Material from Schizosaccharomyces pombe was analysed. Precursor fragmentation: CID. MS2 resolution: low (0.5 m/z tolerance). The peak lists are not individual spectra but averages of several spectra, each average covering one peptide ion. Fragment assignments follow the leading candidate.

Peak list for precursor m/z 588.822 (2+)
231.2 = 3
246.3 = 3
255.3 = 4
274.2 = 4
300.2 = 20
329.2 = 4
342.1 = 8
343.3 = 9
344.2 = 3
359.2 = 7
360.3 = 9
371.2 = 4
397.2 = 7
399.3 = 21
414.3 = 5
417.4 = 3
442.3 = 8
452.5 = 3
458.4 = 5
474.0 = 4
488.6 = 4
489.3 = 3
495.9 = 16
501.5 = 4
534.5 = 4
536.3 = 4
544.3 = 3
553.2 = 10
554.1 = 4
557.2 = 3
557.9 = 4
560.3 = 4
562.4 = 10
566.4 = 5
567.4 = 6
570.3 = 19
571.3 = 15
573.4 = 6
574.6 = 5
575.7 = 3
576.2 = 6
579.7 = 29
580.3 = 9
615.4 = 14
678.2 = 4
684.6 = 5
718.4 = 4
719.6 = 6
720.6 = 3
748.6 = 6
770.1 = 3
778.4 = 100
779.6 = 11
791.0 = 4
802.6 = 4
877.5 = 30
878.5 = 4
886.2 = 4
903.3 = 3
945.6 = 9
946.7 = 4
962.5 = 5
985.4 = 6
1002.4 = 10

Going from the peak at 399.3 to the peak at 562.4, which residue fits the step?
Between the peaks lies a gap of 163.1, matching tyrosine (Y), for which the residue mass is 163.1.

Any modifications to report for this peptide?
Negative.

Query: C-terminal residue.
R = arginine.

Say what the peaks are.
y2 at 274.2; y4 at 501.5; y5 at 615.4; y6 at 778.4; y7 at 877.5; y8++ at 495.9; b3 at 300.2; b4 at 399.3; b5 at 562.4; b5-H2O at 544.3; a4 at 371.2; p-H2O++ at 579.7; y6 isotope at 779.6; y7 isotope at 878.5

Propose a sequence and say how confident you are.
- DALVYNNLVR (very strong, 99%)